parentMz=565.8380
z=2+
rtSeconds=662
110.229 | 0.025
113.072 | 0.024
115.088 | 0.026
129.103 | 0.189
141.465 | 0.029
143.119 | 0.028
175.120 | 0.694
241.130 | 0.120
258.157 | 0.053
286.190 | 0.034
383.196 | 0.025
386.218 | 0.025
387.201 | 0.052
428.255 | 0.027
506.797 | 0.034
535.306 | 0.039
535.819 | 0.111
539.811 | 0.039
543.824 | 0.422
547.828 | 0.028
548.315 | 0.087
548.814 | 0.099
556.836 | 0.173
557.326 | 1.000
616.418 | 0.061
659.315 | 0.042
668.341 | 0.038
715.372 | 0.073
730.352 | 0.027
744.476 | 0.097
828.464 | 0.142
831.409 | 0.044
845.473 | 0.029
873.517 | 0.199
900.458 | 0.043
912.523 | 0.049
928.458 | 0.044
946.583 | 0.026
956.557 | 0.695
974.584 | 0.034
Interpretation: TREQSLLKR
Certainty: 0.99
Mods: none | Chemical formula: C47H87N17O15 | Explained intensity: 69% | Source protein: Phenylalanine--tRNA ligase beta subunit (pheT, A0A1M6F6K9) | Position in protein: 497-505 | Residues whose order the peaks leave open: T1-R2, S5-L6
Annotation: 175.12 = y1, 616.42 = y5, 744.48 = y6, 873.52 = y7, 258.16 = b2, 387.20 = b3, 715.37 = b6, 828.46 = b7, 956.56 = b8, 286.19 = y2-NH3, 428.26 = y7-H2O²⁺, 506.80 = y8-NH3²⁺, 241.13 = b2-NH3, 556.84 = p-H2O²⁺, 557.33 = p-NH3²⁺

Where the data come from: The origin of the sample is Desulfofundulus sp. TPOSR. Digestion protease: trypsin. Fragmentation was carried out by HCD, with Orbitrap Exploris 480 as the instrument.